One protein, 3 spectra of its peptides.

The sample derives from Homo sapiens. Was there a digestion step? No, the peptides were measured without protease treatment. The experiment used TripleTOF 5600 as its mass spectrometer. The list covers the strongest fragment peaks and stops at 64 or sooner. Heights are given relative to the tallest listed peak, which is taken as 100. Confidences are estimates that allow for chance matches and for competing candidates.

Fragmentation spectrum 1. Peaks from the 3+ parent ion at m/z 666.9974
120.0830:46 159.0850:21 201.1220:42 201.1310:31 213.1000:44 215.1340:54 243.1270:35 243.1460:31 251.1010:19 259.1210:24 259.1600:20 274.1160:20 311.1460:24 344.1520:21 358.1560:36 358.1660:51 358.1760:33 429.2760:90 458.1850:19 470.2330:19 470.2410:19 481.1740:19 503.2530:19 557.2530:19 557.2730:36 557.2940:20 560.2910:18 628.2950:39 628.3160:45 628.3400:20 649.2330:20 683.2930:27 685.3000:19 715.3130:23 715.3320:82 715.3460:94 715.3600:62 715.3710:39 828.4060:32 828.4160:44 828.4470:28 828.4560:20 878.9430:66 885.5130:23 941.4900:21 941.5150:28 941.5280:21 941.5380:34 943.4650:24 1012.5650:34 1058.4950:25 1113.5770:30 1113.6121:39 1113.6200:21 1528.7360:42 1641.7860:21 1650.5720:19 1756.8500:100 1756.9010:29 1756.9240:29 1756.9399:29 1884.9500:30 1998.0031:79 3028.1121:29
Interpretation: LEDLDNWTALISASKEGH
Certainty: firm, 99%
Ion assignments: {"y2": 213.10, "y4": 470.23, "y5": 557.27, "y6": 628.30, "y7": 715.33, "y7²⁺": 358.18, "y8": 828.42, "y9": 941.52, "y10": 1012.57, "y11": 1113.58, "y11²⁺": 557.29, "y14": 1528.74, "y15": 1641.79, "y16": 1756.85, "y16²⁺": 878.94, "y17²⁺": 943.47, "b2": 243.13, "b3": 358.16, "b9": 1058.50, "b6-NH3": 683.29, "a2": 215.13, "internal DLDN": 458.19}

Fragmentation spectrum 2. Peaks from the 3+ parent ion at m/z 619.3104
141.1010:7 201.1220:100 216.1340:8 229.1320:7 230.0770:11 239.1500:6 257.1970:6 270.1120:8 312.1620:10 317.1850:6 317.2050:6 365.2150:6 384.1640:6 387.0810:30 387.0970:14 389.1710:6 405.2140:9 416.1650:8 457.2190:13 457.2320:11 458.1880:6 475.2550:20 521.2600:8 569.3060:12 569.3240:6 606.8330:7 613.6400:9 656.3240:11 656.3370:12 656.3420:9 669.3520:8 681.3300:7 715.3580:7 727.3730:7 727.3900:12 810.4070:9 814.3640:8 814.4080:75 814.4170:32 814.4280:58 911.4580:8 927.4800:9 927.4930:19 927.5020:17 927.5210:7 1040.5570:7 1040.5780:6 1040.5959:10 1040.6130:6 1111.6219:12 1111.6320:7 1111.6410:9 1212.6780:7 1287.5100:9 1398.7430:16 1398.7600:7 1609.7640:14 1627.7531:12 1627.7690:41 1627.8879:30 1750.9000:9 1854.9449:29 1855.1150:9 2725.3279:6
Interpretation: DLDNWTALISASKEGHV
Certainty: firm, 99%
Ion assignments: {"y3": 312.16, "y5": 569.31, "y6": 656.34, "y7": 727.37, "y8": 814.41, "y9": 927.49, "y10": 1040.58, "y11": 1111.62, "y12": 1212.68, "y12²⁺": 606.83, "y13": 1398.74, "b4": 458.19, "a2": 201.12, "precursor-NH3³⁺": 613.64}

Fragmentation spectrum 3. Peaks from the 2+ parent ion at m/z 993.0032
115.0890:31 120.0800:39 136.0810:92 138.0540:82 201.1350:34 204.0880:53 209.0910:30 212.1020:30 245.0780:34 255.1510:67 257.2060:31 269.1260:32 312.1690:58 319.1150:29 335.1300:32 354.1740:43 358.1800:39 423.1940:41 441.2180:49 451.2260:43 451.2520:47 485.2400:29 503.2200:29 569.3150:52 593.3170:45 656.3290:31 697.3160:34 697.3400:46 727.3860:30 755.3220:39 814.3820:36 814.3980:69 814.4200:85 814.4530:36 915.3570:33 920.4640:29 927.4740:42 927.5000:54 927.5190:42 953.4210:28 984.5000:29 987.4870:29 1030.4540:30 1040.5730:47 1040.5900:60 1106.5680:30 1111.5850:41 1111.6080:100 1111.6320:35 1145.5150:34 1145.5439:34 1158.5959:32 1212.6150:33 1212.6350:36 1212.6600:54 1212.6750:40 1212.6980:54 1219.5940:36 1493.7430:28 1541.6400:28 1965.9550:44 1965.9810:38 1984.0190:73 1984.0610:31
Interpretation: EDLDNWTALISASKEGHV
Certainty: firm, 99%
Ion assignments: {"y2": 255.15, "y3": 312.17, "y4": 441.22, "y5": 569.32, "y6": 656.33, "y7": 727.39, "y8": 814.40, "y9": 927.50, "y10": 1040.57, "y11": 1111.61, "y12": 1212.66, "b2": 245.08, "y4-H2O": 423.19, "b6-H2O": 755.32, "precursor-NH3²⁺": 984.50}

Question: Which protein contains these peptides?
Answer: Kinase D-interacting substrate of 220 kDa (KIDINS220, Q9ULH0).